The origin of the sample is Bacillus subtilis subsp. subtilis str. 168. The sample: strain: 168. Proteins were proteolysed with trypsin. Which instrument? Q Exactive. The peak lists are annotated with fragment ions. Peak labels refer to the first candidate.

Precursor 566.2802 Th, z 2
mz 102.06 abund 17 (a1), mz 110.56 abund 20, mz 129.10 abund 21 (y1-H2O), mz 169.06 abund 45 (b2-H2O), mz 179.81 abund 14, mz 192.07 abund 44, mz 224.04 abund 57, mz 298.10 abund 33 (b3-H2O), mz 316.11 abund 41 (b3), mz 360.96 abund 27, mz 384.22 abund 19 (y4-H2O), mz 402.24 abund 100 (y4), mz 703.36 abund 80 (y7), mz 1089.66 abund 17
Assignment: EGEISVDPTGK
Certainty: 90%
Modified residues: none
Precursor error: +0.3 ppm
Share of listed intensity explained: 67%
Protein match: Uncharacterized protein YlxR (ylxR, P32728)
Protein positions: 32-42
Residues whose order the peaks leave open: E1-E3, S5-D7, P8-K11